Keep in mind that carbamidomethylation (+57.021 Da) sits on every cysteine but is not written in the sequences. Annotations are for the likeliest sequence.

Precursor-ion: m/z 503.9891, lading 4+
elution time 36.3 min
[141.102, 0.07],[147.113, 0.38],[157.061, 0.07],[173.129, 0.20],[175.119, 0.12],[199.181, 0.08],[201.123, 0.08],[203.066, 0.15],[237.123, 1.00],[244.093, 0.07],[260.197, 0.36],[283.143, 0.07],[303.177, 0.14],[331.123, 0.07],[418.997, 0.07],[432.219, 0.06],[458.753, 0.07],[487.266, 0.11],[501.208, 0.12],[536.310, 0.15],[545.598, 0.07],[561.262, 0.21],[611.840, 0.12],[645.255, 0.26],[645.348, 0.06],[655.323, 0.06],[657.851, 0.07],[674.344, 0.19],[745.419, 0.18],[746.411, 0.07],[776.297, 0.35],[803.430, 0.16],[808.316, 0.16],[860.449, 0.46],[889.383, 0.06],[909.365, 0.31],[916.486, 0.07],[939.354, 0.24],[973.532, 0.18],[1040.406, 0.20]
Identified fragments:
147.11  y1
260.20  y2
745.42  y5
860.45  y6
973.53  y7
487.27  y7++
909.37  b8
1040.41  b9
237.12  a2
244.09  internal-NE
501.21  internal-DRDN
Call: TYDRDNSGMIDK[GG]NELK
Probability correct: 90%
Formula: C82H133N25O32S; Calculated mass: 2011.9269 Da; Error: +0.2 ppm; Share of listed intensity explained: 49%; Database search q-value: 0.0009; Species: Mus musculus; Order not shown by the fragments: T1-G8, K12-E14

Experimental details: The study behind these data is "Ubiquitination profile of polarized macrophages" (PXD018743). Species: Mus musculus. The protease here was trypsin. Spectra were recorded on Q Exactive using HCD fragmentation.